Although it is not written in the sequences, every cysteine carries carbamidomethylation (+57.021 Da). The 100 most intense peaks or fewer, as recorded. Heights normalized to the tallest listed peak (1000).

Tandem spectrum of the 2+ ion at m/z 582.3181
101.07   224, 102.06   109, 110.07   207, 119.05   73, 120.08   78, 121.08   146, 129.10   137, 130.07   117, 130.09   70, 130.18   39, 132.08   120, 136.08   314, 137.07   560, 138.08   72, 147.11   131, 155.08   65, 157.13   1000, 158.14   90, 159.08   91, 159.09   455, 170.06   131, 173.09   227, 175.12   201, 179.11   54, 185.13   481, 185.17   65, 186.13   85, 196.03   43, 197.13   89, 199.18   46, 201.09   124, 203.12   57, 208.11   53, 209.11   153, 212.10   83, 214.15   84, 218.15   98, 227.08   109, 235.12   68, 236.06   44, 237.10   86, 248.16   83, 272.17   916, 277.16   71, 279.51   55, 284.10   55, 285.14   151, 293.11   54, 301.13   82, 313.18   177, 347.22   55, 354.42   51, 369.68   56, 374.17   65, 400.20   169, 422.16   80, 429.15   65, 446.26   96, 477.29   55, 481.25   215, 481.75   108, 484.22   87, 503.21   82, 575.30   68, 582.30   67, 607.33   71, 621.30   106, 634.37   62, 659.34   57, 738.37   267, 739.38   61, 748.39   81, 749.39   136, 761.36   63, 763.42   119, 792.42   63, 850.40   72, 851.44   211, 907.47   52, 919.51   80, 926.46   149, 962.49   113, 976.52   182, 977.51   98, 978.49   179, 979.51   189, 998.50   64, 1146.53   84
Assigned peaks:
147.11: y1 +K
218.15: y2 +A
446.26: y4 +EV
575.30: y5 +E
738.37: y6 +Y
369.68: y6(2+)
851.44: y7 +I
979.51: y8 +Q
185.13: b2 +AI
313.18: b3 +Q
129.10: y1-H2O
130.09: y1-NH3
962.49: y8-NH3
481.25: y8-H2O(2+)
157.13: a2
422.16: YEE internal
101.07: immonium Q
102.06: immonium E
136.08: immonium Y
158.14: a2+i
186.13: b2+i
481.75: y8-H2O(2+)+i
739.38: y6+i
ID: AIQIYEEVAK
Confidence: very strong, 99%
Elemental formula: C53H86N12O17 | Share of listed intensity explained: 37% | Backbone bonds with an ion: 7 of 9 | Order not shown by the fragments: A1-I2, E7-V8

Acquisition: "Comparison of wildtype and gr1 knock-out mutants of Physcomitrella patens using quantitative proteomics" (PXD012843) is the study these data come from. Organism of origin: Physcomitrium patens. Experimental condition: material: protonema; treatment: high light; time: 1 h; mixed genotypes: wild type background (plastid roGFP2 sensor line) and gr1 knockout. The digesting enzyme was trypsin. Instrument: Q Exactive, HCD.